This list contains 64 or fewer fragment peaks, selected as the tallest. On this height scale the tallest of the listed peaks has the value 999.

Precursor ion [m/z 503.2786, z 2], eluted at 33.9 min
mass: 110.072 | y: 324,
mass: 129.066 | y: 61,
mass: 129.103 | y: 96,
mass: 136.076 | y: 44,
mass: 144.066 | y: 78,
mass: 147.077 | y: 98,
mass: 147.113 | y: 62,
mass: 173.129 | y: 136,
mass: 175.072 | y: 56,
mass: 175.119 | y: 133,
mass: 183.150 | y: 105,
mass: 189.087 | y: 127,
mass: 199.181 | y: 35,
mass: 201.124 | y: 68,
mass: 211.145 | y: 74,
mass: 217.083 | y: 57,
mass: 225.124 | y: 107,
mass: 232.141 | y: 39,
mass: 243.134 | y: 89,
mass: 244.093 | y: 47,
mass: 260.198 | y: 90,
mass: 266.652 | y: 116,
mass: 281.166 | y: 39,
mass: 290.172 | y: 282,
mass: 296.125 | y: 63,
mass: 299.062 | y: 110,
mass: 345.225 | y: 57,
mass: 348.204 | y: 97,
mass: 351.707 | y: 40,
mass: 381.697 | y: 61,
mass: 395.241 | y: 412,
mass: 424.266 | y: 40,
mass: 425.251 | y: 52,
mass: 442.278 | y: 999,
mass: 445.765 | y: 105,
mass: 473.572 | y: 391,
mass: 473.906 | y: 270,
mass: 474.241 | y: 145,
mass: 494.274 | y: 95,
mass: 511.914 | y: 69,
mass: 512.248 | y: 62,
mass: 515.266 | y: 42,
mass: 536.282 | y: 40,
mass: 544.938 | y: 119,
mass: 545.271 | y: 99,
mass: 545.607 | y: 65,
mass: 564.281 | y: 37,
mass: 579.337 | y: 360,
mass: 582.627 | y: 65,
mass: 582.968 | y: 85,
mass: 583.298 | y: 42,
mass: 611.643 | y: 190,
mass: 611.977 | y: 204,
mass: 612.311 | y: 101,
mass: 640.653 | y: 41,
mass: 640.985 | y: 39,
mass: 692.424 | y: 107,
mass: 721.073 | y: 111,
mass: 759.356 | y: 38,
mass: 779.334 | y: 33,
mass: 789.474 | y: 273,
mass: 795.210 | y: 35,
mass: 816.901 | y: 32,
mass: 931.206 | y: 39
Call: DTPLHPLGR
How sure: 0.99
Alternative assignments: n/a
Calculated monoisotopic mass: 1004.5403 Da
Precursor error: +2.3 ppm
Protein's organism: Homo sapiens
Observed mass: 1004.543 Da
Residues whose order the peaks leave open: none
Peak identities: 442.278: y4, 395.241: y7++, 579.337: y5, 110.072: immonium H, 290.172: y5++, 789.474: y7, 175.119: y1, 189.087: a2, 692.424: y6, 183.150: int PL-CO, 445.765: y8++, 348.204: int PLH, 494.274: precursor-H2O++, 211.145: int PL, 296.125: b3-H2O, 345.225: y3, 217.083: b2, 425.251: y4-NH3, 424.266: y4-H2O, 536.282: a5, 232.141: y2, 564.281: b5

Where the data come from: Origin (species): Homo sapiens. The technique used to fragment the peptides was HCD.